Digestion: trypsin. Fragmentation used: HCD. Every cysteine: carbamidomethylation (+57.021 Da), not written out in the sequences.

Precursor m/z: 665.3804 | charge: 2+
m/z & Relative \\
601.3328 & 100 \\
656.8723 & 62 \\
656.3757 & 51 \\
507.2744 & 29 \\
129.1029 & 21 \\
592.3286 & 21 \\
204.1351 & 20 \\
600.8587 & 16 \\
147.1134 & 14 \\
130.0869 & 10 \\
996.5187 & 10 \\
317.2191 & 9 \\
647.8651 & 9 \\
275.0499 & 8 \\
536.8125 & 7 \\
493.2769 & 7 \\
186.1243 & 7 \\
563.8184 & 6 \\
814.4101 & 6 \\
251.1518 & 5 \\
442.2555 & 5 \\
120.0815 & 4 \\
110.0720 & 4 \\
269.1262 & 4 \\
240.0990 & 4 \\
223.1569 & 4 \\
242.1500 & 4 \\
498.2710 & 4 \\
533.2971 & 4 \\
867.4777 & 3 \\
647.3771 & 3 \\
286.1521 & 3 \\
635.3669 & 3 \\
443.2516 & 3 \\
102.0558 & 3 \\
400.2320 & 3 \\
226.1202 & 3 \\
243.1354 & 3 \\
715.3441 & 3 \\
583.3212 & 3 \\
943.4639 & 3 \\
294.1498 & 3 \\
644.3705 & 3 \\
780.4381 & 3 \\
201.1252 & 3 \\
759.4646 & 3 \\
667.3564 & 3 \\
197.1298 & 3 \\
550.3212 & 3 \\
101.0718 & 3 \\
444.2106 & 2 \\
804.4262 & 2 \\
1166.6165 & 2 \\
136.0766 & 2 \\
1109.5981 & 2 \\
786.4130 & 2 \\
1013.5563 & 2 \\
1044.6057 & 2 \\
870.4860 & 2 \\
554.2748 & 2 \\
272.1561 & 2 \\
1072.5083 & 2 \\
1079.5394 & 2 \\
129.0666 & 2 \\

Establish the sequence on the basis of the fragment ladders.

The precursor is at m/z 665.3804, its charge is 2+, and its neutral mass is 1328.746 Da.

Here is the y series, read from the C-terminus and starting from water plus a proton (19.018):
y1 147.1134: +128.0956 = K
y2 204.1351: +57.0217 = G
y3 317.2191: +113.0840 = L/I
y5 533.2971: +216.0780 = a gap that could be D + T, or E + S
y7 759.4646: +226.1675 = perhaps L/I + L/I
y9 1044.6057: +285.1411 = a gap that could be E + R, or V + W
MH+ - last y ion: 285.15 = a gap that could be E + R, or V + W

In the b series, reading runs from the N-terminus and begins at a proton (1.007):
b2 286.1521: +285.1448 = a gap that could be E + R, or V + W
b3 442.2555: +156.1034 = R

b 442.2555 plus y 759.4646 differs from the neutral mass plus two protons by 129.04 = E

Partial sequence: [285.1448 Da]RE[226.1675 Da][216.0780 Da]LGK. I and L are not distinguished.

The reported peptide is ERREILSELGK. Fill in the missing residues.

ER accounts for the 285.1448 gap (calc. 285.144).
IL accounts for the 226.1675 gap (calc. 226.168).
SE accounts for the 216.0780 gap (calc. 216.075).
Whole peptide: calculated 1328.741 Da, measured 1328.746.

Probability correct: 99%
Peak annotations:
m/z 102.06: a1
m/z 129.10: y1-H2O
m/z 130.09: y1-NH3
m/z 147.11: y1
m/z 186.12: y2-H2O
m/z 201.13: internal LS
m/z 204.14: y2
m/z 243.14: internal EI
m/z 269.13: b2-NH3
m/z 286.15: b2
m/z 317.22: y3
m/z 442.26: b3
m/z 443.25: internal EILS
m/z 498.27: b8-H2O²⁺
m/z 507.27: b8²⁺
m/z 533.30: y5
m/z 554.27: b4-NH3
m/z 563.82: b9²⁺
m/z 583.32: b10-H2O²⁺
m/z 592.33: b10²⁺
m/z 600.86: y10²⁺
m/z 656.38: precursor-H2O²⁺
m/z 656.87: precursor-NH3²⁺
m/z 667.36: b5-NH3
m/z 759.46: y7
m/z 780.44: b6-NH3
m/z 867.48: b7-NH3
m/z 996.52: b8-NH3
m/z 1044.61: y9
m/z 1109.60: b9-NH3
m/z 1166.62: b10-NH3